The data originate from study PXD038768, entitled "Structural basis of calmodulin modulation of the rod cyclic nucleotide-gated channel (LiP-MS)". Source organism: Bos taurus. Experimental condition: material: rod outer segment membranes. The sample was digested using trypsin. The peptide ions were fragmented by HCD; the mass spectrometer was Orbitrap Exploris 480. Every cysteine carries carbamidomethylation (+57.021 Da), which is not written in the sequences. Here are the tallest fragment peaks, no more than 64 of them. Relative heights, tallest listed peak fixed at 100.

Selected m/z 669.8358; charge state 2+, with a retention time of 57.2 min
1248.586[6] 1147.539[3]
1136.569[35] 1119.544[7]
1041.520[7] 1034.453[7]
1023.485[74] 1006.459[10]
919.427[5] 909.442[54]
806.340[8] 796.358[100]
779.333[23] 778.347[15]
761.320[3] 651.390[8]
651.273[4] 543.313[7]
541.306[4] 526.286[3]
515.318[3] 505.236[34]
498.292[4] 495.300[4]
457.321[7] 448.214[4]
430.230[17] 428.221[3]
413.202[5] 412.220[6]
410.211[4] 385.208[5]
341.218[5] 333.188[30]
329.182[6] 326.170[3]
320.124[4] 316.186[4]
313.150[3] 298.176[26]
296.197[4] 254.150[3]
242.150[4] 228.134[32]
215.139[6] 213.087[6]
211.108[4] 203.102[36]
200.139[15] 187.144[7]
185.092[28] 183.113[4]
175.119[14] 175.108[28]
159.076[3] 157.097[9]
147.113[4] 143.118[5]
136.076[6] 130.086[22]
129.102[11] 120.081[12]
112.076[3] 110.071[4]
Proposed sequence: TTLNIQYGDSAR (near certain)
Mods: none | Elemental formula: C56H91N17O21 | Calculated monoisotopic mass: 1337.6575 Da | Error: -0.4 ppm | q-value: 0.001 | Source protein: Guanine nucleotide-binding protein G(t) subunit alpha-1 (GNAT1, P04695) | Protein positions: 85-96 | Neutral mass: 1337.657 Da | Stretches of unproven order: Q6-Y7, S10-A11
Peak identities: imm. Y at 136.076, int SA at 159.076, a2+ at 175.108, y1+ at 175.119, b2-H2O+ at 185.092, int TL-CO at 187.144, int LN-CO at 200.139, b2+ at 203.102, int TL at 215.139, int LN at 228.134, int IQ at 242.150, b3-H2O+ at 298.176, b3+ at 316.186, int TLN at 329.182, y3+ at 333.188, int LNI at 341.218, b4-H2O+ at 412.220, b4-NH3+ at 413.202, b4+ at 430.230, y4+ at 448.214, y5+ at 505.236, a5+ at 515.318, b5-NH3+ at 526.286, b5+ at 543.313, y6-NH3+ at 651.273, y7-H2O+ at 778.347, y7-NH3+ at 779.333, y7+ at 796.358, y8+ at 909.442, y9-NH3+ at 1006.459, y9+ at 1023.485, y10-NH3+ at 1119.544, y10+ at 1136.569